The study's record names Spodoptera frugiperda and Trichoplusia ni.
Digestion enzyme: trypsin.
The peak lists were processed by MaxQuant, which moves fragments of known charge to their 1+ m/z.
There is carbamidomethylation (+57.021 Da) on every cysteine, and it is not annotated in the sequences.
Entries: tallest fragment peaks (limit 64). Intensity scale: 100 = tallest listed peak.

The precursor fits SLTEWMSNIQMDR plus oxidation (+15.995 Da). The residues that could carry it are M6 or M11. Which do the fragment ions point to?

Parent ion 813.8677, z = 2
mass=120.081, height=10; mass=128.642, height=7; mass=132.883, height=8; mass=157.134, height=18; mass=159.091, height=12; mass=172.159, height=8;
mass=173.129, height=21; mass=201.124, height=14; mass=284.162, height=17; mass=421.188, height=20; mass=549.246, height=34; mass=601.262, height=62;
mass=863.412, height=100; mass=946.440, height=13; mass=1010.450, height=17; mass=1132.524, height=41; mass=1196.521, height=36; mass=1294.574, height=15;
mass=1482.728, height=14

It sits on M6: SLTEWM(ox)SNIQMDR. With the modification on M6 there is a fit to y3 at 421.188, y4 at 549.246 and y7 at 863.412; with it on M11 there is not.

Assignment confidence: 0.99
Fragment matches:
mz,ion
159.091,imm W
173.129,a2
201.124,b2
284.162,b3-H2O
421.188,y3
549.246,y4
863.412,y7
946.440,y8-CH4SO
1010.450,y8
1132.524,y9-CH4SO
1196.521,y9